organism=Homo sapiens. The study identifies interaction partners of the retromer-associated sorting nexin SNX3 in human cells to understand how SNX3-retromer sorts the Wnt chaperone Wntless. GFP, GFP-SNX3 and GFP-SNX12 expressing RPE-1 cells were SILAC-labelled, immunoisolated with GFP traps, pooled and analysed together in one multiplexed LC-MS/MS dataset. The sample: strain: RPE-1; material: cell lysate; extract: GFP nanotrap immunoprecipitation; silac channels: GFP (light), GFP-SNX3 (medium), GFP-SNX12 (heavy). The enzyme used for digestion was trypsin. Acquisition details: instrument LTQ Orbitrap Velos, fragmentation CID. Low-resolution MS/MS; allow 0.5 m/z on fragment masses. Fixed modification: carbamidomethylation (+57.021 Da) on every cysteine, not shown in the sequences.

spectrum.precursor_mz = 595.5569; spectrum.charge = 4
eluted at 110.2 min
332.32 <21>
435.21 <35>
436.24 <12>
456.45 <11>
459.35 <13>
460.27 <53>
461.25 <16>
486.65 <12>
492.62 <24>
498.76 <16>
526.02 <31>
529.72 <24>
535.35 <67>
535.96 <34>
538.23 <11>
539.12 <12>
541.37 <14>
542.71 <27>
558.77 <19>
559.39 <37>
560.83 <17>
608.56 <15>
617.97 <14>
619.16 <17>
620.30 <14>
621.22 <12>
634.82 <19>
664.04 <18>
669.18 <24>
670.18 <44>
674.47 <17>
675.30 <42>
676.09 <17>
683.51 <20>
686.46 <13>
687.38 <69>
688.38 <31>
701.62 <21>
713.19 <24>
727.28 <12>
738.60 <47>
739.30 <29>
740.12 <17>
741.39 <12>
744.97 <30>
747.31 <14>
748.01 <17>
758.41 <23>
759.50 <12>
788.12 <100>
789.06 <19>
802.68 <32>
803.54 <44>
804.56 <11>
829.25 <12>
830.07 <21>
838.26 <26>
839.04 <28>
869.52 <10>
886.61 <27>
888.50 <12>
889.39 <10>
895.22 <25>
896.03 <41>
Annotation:
| m/z | ion |
|---|---|
| 332.32 | y2 |
| 460.27 | y3 |
| 461.25 | y3 13C |
| 683.51 | b11(2+) or b17(3+) |
| 687.38 | y5 |
| 688.38 | y5 13C |
| 701.62 | y11(2+) |
| 744.97 | y12(2+) |
| 747.31 | b12(2+) |
| 758.41 | y6 |
| 759.50 | y6 13C |
| 886.61 | y7 |
| 888.50 | y14(2+) |
Candidates:
1. QNLFTTWSHHLQQANIQFR[Label:13C(6)15N(4)] - confident
Modifications: a heavy SILAC label on R19
Formula: C101[13C]6H157N29[15N]4O29
Theoretical neutral mass: 2378.1908 Da
Mass error: +3.2 ppm
Bond coverage: 8 of 18
Species: Homo sapiens